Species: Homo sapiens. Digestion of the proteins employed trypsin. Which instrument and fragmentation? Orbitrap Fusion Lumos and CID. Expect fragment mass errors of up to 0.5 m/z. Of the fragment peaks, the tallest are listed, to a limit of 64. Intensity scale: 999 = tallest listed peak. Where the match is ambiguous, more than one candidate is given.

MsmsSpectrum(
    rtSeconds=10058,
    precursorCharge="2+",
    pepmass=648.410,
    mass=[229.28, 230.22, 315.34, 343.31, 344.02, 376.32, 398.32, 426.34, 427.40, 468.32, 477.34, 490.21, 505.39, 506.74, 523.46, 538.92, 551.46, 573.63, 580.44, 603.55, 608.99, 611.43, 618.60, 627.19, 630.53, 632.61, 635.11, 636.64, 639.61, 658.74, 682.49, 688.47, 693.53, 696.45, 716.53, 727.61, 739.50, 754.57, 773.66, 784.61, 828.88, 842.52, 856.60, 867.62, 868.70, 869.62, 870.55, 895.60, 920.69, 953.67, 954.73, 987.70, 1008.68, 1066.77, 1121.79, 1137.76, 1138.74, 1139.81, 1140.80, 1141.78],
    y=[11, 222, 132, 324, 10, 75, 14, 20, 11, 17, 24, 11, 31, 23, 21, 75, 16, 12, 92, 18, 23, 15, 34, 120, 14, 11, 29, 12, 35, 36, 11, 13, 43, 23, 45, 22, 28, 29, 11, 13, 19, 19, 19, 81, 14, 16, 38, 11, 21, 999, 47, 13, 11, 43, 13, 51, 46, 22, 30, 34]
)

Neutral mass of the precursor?
It is 1294.805 Da, since (m/z − 1.00728) × 2 gives that value.

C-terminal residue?
It is lysine (K).

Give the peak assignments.
y(1) +K[TMT6plex] 376.32
y(2) +F 523.46
y(3) +G 580.44
y(4) +L 693.53
y(6) +PY 953.67
y(6)++ 477.34
b(1) +[TMT6plex]-I 343.31
b(4) +PYL 716.53
b(6) +GF 920.69
y(2)-H2O 505.39
a(1) 315.34
precursor-H2O++ 639.61
y(6) M+1 954.73

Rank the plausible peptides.
[TMT6plex]-IPYLGFK[TMT6plex]
ID confidence: 0.99

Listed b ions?
b1, b4 and b6.

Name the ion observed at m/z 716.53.
The peak at m/z 716.53 is the ion b(4), which here means the first 4 residues (IPYL), charge 1+.

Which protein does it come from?
AT-rich interactive domain-containing protein 5B (ARID5B, Q14865), residues 342 to 348.